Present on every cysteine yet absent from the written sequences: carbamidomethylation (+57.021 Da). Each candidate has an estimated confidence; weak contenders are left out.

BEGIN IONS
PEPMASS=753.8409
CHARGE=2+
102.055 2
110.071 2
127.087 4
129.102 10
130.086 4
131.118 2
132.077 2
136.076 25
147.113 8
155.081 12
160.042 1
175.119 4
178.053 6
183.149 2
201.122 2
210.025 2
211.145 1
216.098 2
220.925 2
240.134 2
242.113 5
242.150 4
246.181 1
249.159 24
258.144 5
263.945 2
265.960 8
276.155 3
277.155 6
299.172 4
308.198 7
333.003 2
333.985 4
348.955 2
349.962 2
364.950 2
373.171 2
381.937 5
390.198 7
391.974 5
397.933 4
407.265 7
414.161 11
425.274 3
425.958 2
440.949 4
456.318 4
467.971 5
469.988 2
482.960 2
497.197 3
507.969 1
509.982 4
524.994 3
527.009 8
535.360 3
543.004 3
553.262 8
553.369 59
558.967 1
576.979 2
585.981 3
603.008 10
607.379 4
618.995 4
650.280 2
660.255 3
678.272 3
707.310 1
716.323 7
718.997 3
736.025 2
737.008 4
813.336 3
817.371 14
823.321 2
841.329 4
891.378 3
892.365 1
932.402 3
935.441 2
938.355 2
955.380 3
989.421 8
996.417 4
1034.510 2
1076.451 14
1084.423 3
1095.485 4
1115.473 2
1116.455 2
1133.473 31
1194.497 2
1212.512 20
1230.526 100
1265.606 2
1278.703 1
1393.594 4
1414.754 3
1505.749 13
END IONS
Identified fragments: {"imm E": 102.055, "internal-PG-CO": 127.087, "y1-H2O": 129.102, "y1-NH3": 130.086, "imm Y": 136.076, "y1": 147.113, "internal-PG": 155.081, "internal-PGS": 242.113, "a2": 249.159, "y2-H2O": 258.144, "y2": 276.155, "b2": 277.155, "y3-NH3": 373.171, "y3": 390.198, "internal-PGSGN(deam)": 414.161, "y4": 553.262, "y5": 716.323, "y6": 817.371, "y7": 932.402, "y8": 989.421, "y9": 1076.451, "y10-H2O": 1115.473, "y10-NH3": 1116.455, "y10": 1133.473, "y11-H2O": 1212.512, "y11": 1230.526, "y12": 1393.594}
Plausible peptides: {"IYPGSGN(deam)TYYNEK": 0.99}
Modifications: deamidation on N7; Chemical formula: C68H95N15O24; Monoisotopic mass: 1505.6674 Da; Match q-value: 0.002; Observed mass: 1505.667 Da; Residues whose order the peaks leave open: none

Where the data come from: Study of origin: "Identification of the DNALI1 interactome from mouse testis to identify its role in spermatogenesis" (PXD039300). The sample is from Mus musculus. Experimental condition: material: testis; genotype: wild type; treatment: anti-DNALI1 immunoprecipitation; extract: anti-DNALI1 immunoprecipitate; method: Orbitrap Fusion HCD DDA. The peptides result from digestion with trypsin. Charge deconvolution was applied to those fragments whose charge was readable.